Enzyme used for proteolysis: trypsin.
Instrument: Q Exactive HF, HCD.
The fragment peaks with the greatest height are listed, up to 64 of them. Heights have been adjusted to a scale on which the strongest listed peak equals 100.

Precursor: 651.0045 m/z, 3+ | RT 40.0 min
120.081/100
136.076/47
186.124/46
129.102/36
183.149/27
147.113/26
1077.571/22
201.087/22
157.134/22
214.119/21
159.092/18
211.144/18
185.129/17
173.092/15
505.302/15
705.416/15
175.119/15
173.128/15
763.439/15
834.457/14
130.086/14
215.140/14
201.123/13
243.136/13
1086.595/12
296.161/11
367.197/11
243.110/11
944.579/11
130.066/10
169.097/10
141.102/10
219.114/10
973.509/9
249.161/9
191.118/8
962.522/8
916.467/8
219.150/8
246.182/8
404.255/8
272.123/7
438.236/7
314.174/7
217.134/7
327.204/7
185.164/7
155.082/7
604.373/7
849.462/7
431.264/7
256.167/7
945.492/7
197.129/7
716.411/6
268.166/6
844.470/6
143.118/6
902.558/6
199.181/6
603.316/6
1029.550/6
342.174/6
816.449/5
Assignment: EALAAFVDATQETVTGTVK
Posterior probability: 99%
PTMs: none; Formula: C85H139N21O31; Explained intensity: 40%; Cleavages seen: 11 of 18; Precursor neutral mass: 1949.992 Da; Stretches of unproven order: E1-A2, A4-F6, V7-T10, G16-T17
Interpreted peaks: imm(F) (120.081) | y_1-H2O (129.102) | y_1 (147.113) | b_2 (201.087) | a_2 (173.092) | y_5 (505.302) | y_7 (705.416) | y_8 (834.457) | y_1-NH3 (130.086) | b_3-H2O (296.161) | b_4-H2O (367.197) | y_9 (962.522) | y_2 (246.182) | y_4 (404.255) | b_5-H2O (438.236) | b_3 (314.174) | ALAA internal (327.204) | y_6 (604.373) | ALA internal (256.167) | y_9-NH3 (945.492) | b_6 (603.316) | y_8-H2O (816.449)